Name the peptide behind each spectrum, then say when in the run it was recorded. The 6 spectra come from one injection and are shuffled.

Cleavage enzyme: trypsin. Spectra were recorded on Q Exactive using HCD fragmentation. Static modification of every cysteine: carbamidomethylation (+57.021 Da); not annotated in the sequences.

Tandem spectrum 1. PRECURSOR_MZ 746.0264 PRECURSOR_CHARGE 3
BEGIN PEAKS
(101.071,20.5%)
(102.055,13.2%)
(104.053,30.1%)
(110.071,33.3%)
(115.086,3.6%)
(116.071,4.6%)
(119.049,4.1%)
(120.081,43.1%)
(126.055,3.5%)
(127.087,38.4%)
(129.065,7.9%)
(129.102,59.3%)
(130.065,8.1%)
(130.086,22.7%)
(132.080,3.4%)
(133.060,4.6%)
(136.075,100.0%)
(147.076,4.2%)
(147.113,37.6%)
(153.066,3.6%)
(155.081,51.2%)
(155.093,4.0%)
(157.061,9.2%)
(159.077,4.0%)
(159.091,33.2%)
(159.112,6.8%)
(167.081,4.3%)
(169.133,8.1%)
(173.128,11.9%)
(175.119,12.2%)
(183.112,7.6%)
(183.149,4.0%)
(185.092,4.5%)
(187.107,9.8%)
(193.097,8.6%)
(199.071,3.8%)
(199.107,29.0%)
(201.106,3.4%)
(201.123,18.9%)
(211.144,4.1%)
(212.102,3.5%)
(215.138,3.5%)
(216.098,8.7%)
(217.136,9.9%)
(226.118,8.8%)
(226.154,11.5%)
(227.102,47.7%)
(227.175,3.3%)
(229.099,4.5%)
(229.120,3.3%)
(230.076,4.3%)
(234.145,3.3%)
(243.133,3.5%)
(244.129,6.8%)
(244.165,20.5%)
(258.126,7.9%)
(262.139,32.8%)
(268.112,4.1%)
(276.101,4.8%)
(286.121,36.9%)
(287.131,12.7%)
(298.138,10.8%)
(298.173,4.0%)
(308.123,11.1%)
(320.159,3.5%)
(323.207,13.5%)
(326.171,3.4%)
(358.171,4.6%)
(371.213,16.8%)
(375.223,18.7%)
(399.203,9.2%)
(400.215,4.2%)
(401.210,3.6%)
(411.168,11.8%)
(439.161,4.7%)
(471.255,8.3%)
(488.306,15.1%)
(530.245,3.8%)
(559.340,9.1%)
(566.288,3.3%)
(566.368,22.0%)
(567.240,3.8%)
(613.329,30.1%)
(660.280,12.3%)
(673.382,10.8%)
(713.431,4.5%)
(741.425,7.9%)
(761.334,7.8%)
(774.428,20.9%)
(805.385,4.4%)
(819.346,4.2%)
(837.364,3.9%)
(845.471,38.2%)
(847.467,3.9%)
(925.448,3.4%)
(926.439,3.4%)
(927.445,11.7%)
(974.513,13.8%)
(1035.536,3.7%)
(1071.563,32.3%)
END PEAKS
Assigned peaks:
mz,ion
136.08,Imm-Y
129.10,y1-H2O
155.08,b2
227.10,int(PE)
127.09,a2
845.47,y8
147.11,y1
286.12,b3
262.14,y2
1071.56,y10
104.05,Imm-M
199.11,int(PE-CO)
130.09,y1-NH3
774.43,y7
201.12,int(ID-CO)
375.22,y3
371.21,a4
488.31,y4
974.51,y9
102.06,Imm-E
308.12,int(SGY)
298.14,int(PEA)
673.38,y6
399.20,b4
559.34,y5
216.10,int(TN)
258.13,a3
244.13,y2-H2O
276.10,int(MSG)
439.16,int(MSGY)
358.17,int(ATNA)
229.10,int(PM)
230.08,int(ND)
819.35,b8-H2O
400.22,int(TNAL)
268.11,b3-H2O
837.36,b8
530.25,b5
320.16,int(GYV)
201.11,int(PM-CO)
229.12,int(ID)
227.18,int(LI)
Sequence: GPMIMSGYVNDPEATNALIDK [0.99]
tR = 66.3 min

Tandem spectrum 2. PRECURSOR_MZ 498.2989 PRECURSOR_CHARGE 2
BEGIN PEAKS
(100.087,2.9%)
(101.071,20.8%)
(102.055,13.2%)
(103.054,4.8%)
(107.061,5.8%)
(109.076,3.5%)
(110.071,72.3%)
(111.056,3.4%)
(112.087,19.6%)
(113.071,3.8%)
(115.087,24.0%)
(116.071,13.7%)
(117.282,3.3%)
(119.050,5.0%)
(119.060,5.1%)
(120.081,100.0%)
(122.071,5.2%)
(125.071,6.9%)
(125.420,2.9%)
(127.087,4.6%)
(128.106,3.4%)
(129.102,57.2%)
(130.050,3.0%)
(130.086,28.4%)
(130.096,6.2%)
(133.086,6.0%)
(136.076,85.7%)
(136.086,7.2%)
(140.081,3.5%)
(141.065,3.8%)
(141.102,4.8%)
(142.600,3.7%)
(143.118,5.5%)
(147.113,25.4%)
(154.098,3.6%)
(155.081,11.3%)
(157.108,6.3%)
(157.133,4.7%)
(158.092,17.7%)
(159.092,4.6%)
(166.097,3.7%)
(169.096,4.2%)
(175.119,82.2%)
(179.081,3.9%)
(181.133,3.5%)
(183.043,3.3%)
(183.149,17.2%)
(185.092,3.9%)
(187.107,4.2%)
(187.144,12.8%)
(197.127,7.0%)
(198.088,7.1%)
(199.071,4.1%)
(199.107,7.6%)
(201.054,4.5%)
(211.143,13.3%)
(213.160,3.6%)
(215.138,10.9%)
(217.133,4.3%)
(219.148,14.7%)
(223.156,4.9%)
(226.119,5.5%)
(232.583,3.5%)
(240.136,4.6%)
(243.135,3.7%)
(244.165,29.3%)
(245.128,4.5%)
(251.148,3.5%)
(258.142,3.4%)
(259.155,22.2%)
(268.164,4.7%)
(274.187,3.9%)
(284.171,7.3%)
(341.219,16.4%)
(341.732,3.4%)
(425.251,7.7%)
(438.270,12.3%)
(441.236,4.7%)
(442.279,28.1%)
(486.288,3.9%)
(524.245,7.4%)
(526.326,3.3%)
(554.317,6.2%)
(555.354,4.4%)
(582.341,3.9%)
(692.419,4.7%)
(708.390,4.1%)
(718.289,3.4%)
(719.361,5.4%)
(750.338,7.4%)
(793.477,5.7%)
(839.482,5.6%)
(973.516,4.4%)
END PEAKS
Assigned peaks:
mz,ion
120.08,Imm-F
175.12,y1
110.07,Imm-H
442.28,y4
112.09,Imm-R-NH3
158.09,y1-NH3
425.25,y4-NH3
157.11,y1-H2O
554.32,b4
839.48,y7
692.42,y6
441.24,b3
268.16,int(LPG)
555.35,y5
708.39,b6
526.33,a4
Sequence: RFHLPGIR [0.99]
tR = 37.2 min

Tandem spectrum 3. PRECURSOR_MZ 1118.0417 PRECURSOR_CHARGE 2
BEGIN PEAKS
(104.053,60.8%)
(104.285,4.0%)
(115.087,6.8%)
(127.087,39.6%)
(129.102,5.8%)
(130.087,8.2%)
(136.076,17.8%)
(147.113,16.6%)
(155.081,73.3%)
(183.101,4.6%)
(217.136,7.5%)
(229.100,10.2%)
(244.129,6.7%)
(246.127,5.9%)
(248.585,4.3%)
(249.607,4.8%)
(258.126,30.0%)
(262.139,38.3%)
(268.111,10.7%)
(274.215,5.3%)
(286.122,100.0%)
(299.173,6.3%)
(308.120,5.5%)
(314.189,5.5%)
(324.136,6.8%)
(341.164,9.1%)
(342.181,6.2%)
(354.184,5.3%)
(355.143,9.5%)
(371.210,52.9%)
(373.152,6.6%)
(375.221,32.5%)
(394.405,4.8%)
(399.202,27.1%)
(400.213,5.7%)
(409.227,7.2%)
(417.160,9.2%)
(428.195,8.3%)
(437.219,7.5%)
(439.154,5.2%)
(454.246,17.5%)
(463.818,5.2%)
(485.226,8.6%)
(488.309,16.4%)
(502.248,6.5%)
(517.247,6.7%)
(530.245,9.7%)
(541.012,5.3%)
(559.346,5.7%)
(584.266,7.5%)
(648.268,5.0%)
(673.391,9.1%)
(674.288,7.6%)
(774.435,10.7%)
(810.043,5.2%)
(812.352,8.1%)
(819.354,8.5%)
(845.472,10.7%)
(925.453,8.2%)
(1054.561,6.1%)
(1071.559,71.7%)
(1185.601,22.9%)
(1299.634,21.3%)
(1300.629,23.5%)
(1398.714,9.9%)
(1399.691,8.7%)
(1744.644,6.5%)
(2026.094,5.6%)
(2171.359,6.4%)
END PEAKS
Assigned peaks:
mz,ion
286.12,b3
155.08,b2
1071.56,y10
104.05,Imm-M
371.21,a4
127.09,a2
262.14,y2
375.22,y3
258.13,a3
399.20,b4
1300.63,y12 iso1
1185.60,y11
1299.63,y12
136.08,Imm-Y
147.11,y1
488.31,y4
774.44,y7
268.11,b3-H2O
845.47,y8
229.10,int(PM)
1398.71,y13
530.25,b5
673.39,y6
819.35,b8-H2O
130.09,y1-NH3
674.29,b7
584.27,int(PEATNA)
244.13,y2-H2O
502.25,a5
299.17,int(NAL)
342.18,int(PMI)
1054.56,y10-NH3
129.10,y1-H2O
559.35,y5
Sequence: GPMIMSGYVNNPEATNALIDK [0.99]
tR = 65.2 min

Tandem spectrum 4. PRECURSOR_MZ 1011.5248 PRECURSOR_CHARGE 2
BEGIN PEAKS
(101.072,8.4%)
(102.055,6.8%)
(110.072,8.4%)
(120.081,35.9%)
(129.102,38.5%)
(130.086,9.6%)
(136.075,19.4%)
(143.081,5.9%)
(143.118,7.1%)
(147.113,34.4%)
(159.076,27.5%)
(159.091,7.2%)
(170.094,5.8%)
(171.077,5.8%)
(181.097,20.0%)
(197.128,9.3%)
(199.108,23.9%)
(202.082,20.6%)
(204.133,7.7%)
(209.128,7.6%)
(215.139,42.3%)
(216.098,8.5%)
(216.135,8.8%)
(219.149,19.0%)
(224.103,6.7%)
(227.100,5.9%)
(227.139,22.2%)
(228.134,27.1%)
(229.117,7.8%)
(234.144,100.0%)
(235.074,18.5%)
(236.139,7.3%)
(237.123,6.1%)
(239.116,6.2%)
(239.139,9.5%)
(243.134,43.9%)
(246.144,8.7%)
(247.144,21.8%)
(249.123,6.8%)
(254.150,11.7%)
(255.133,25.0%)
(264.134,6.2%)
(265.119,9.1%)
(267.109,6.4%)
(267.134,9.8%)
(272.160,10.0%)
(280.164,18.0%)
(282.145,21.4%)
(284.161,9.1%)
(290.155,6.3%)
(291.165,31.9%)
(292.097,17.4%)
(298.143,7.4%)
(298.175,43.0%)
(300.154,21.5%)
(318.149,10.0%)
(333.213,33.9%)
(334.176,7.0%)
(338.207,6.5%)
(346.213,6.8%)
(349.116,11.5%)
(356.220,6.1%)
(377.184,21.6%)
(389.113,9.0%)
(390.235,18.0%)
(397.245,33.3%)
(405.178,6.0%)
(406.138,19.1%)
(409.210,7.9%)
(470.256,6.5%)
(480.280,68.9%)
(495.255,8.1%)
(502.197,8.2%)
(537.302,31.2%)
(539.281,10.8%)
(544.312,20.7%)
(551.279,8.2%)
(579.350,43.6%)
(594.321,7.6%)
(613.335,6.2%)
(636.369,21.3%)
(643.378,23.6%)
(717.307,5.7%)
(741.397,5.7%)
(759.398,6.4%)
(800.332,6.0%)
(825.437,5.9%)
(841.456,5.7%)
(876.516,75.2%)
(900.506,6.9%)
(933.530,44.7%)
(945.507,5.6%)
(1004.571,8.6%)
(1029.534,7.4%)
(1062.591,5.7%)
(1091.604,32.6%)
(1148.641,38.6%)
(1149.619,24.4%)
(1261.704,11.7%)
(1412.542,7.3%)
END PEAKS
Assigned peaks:
mz,ion
234.14,y2
876.52,y8
480.28,y4
243.13,b2
579.35,y5
298.18,int(PTV)
215.14,a2
129.10,y1-H2O
120.08,Imm-F
147.11,y1
333.21,y3
397.25,int(PTVV)
1091.60,y10
537.30,y10-H2O++
643.38,int(PTVVFV)
544.31,int(PTVVF)
280.16,int(PTV-H2O)
349.12,int(NSM[Oxidation])
539.28,b5-H2O
130.09,y1-NH3
216.14,y2-H2O
1004.57,y9
101.07,Imm-Q
334.18,int(FVS)
346.21,int(VVF)
102.06,a1
338.21,b3-H2O
470.26,b4
356.22,b3
Sequence: ELLNSM[Oxidation]NISQPTVVFVSK [0.90]
tR = 63.0 min

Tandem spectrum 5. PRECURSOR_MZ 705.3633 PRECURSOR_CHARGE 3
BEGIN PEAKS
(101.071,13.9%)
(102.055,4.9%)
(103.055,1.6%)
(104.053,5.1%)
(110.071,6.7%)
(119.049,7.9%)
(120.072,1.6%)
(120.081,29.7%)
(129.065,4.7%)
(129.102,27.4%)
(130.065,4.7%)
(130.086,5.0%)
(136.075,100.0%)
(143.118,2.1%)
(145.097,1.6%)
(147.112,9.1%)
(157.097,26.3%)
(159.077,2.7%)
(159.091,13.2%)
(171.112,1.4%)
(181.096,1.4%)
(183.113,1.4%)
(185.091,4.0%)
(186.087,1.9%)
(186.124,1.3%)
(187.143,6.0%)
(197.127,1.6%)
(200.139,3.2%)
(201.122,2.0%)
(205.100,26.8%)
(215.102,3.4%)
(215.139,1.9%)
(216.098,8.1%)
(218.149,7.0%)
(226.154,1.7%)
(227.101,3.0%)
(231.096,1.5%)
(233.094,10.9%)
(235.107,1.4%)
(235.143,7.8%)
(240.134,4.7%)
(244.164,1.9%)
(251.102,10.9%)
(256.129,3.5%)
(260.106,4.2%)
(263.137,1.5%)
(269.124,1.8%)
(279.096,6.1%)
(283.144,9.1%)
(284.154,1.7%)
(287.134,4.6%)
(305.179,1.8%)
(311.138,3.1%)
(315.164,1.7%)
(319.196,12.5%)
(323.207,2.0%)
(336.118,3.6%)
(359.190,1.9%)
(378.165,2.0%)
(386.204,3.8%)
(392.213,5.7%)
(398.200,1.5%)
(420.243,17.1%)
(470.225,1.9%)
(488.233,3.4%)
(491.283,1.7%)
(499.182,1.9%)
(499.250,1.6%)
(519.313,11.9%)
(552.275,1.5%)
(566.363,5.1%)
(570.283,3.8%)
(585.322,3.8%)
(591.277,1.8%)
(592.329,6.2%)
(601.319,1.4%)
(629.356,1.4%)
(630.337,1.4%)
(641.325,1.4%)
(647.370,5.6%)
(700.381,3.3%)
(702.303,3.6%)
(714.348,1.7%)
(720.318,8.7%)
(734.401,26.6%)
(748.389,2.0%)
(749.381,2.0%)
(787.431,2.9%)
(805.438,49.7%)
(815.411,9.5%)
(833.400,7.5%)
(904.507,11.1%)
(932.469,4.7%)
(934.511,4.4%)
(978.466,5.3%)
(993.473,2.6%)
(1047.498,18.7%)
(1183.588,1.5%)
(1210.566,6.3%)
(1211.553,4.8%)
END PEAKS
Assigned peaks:
mz,ion
136.08,Imm-Y
805.44,y8
129.10,y1-H2O
205.10,a2
734.40,y7
1047.50,b9
420.24,y4
101.07,Imm-Q
319.20,y3
519.31,y5
904.51,y9
233.09,b2
251.10,int(DY-CO)
147.11,y1
720.32,b6
216.10,int(SQ)
235.14,int(YV-CO)
833.40,b7
218.15,y2
1210.57,b10
279.10,int(DY)
647.37,y6
104.05,Imm-M
130.09,y1-NH3
102.06,Imm-E
932.47,b8
287.13,b5-H2O++
386.20,int(VASQ)
702.30,b6-H2O
215.10,int(VD)
488.23,int(TEKE)
200.14,y2-H2O
787.43,y8-H2O
159.08,int(AS)
143.12,int(VA-CO)
201.12,y2-NH3
378.17,int(VDY)
359.19,y7-NH3++
591.28,b5
315.16,int(SQV)
263.14,int(YV)
231.10,int(TE)
630.34,y6-NH3
171.11,int(VA)
629.36,y6-H2O
Sequence: TMTEKEIVDYVASQVTTAK [0.99]
tR = 71.5 min

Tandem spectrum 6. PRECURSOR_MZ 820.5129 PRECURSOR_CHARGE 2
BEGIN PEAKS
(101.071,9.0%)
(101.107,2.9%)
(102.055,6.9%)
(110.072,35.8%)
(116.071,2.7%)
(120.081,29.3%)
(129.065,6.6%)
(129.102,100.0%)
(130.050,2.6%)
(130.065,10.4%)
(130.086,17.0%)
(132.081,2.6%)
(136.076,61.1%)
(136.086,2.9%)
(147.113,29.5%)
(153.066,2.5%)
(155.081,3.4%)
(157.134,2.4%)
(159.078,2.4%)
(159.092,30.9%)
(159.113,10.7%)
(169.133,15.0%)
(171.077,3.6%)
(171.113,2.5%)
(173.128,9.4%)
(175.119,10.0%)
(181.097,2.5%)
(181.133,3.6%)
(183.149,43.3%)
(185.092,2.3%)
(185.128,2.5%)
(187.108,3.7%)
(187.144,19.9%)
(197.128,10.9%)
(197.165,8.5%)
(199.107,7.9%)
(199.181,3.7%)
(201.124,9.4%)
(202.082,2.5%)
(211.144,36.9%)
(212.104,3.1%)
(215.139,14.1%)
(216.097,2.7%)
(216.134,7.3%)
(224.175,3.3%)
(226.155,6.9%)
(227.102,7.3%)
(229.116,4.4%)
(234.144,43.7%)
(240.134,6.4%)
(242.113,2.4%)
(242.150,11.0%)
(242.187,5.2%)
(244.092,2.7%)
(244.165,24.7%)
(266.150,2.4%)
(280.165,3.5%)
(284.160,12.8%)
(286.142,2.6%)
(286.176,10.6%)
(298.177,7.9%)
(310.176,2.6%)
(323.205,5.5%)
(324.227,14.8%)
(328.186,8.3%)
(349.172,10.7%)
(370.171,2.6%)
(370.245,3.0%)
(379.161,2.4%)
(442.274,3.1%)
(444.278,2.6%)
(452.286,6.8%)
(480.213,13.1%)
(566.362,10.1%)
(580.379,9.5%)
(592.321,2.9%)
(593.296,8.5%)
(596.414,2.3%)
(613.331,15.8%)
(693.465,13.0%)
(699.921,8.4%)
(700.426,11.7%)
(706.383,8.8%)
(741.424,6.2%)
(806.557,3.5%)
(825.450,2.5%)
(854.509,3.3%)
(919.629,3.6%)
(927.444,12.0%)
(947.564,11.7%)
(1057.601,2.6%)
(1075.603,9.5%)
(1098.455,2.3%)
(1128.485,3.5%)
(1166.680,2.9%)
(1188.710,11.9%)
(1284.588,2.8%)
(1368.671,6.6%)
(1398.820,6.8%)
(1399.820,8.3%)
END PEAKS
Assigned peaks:
mz,ion
129.10,y1-H2O
234.14,y2
147.11,y1
130.09,y1-NH3
324.23,int(LPI)
480.21,y4
693.47,b6
1188.71,y10
947.56,y8
700.43,y12++ iso1
349.17,y3
1075.60,y9
580.38,int(PIIQK)
101.07,Imm-Q
706.38,y6
593.30,y5
699.92,y12++
1399.82,y12 iso1
216.13,y2-H2O
452.29,int(PIIQ)
1398.82,y12
242.19,b2
224.18,b2-H2O
370.25,int(IQK)
101.11,a1
1057.60,y9-H2O
Sequence: KLPIIQKIIIMDSK [0.99]
tR = 61.6 min